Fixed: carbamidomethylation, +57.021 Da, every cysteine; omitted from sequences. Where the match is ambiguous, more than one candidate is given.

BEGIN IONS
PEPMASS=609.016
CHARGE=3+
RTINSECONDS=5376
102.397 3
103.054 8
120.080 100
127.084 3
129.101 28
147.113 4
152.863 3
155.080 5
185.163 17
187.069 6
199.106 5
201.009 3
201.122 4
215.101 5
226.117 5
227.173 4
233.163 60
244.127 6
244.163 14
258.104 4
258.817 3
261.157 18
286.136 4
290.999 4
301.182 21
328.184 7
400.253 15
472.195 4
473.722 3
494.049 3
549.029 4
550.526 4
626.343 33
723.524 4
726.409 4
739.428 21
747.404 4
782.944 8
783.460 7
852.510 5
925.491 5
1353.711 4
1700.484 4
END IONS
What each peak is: 120.080 -> F immonium | 127.084 -> internal GP-CO | 129.101 -> y1-H2O+ | 147.113 -> y1+ | 155.080 -> internal GP | 187.069 -> internal DA | 215.101 -> internal VD | 227.173 -> internal IL | 233.163 -> a2+ | 244.127 -> internal DK | 244.163 -> y2+ | 258.104 -> internal DAA | 261.157 -> b2+ | 286.136 -> internal VDA | 301.182 -> y3+ | 328.184 -> internal LVD | 400.253 -> y4+ | 626.343 -> y6+ | 726.409 -> y14++ | 739.428 -> y7+ | 782.944 -> y15++ | 852.510 -> y8+
Peptide call: FILVDAADKILPEVGPK
Certainty: 99%
Calculated monoisotopic mass: 1824.0397 Da; Backbone bonds with an ion: 9 of 16; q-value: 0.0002; Protein match: Oxidoreductase (SCO3092, Q8CJX7); Organism: Streptomyces coelicolor; Measured neutral mass: 1824.026 Da; Residues whose order the peaks leave open: F1-I2, V4-K9, P12-E13

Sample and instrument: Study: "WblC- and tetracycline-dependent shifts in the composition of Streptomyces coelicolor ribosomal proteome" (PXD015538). This one is from Streptomyces coelicolor A3(2). The sample: strain: A3(2); material: 70S ribosome fraction; genotype: wild type; treatment: untreated. Digestion was done with trypsin. Recorded with HCD fragmentation (instrument: Q Exactive).